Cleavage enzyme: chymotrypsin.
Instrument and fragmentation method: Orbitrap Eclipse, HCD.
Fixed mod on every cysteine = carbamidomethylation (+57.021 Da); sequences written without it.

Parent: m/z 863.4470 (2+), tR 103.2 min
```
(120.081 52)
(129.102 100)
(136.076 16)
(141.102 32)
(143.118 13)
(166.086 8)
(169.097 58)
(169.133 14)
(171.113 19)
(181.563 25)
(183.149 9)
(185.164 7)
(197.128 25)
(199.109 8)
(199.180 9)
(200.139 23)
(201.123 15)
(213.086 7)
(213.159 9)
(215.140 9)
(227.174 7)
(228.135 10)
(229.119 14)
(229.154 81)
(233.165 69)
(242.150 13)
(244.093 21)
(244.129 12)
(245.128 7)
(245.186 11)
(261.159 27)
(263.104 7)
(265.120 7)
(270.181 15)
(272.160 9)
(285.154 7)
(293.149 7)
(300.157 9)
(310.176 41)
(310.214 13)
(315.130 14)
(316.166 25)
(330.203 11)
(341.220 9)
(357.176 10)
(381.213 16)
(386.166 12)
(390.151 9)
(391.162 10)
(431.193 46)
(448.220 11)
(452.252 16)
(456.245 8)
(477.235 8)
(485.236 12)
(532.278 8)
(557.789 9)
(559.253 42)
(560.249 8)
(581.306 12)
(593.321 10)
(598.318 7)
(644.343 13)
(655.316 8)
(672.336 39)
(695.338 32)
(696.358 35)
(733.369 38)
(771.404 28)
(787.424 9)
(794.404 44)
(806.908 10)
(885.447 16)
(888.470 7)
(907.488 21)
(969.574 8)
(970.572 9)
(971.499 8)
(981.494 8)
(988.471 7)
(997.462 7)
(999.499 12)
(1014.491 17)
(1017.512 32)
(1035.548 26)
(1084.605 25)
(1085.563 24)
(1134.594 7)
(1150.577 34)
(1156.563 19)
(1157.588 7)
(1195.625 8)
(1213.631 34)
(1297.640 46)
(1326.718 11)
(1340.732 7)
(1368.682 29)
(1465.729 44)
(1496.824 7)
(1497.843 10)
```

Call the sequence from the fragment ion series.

The neutral mass calculated from the precursor m/z 863.4470 and charge 2+ is 1724.879 Da.

The y series is read from the C-terminus and starts from water plus a proton (19.018):
y2 310.176: +291.158 = a mass that would fit K + Y
y3 381.213: +71.037 = A
y4 452.252: +71.039 = A
y6 695.338: +243.086 = a mass that would fit D + Q, or E + N, or G + W
y7 794.404: +99.066 = V
y8 907.488: +113.084 = L/I
y9 1035.548: +128.060 = Q
y10 1150.577: +115.029 = D
y11 1297.640: +147.063 = F
y12 1368.682: +71.042 = A
y13 1465.729: +97.047 = P
Spacing between the final y ion and MH+: 260.16 = a mass that would fit F + L/I

Partial sequence: [gap 260.16]PAFDQLV[gap 243.086]AA[gap 291.158]. Each L may be isoleucine.

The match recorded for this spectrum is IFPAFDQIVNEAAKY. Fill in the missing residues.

- IF: calculated 260.152, observed 260.16
- NE: calculated 243.086, observed 243.086
- KY: calculated 291.158, observed 291.158
The peptide's calculated mass is 1724.877 Da.

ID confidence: near certain, 99%
Peak labels: {"310.176": "y2", "381.213": "y3", "452.252": "y4", "695.338": "y6", "794.404": "y7", "907.488": "y8", "1035.548": "y9", "1150.577": "y10", "1297.640": "y11", "1368.682": "y12", "1465.729": "y13", "733.369": "y13++", "806.908": "y14++", "261.159": "b2", "293.149": "y2-NH3", "233.165": "a2", "315.130": "internal NEA", "316.166": "internal FPA", "341.220": "internal QIV", "357.176": "internal DQI", "386.166": "internal NEAA", "391.162": "internal FDQ", "431.193": "internal PAFD", "456.245": "internal DQIV", "559.253": "internal PAFDQ", "672.336": "internal PAFDQI", "120.081": "imm F", "136.076": "imm Y"}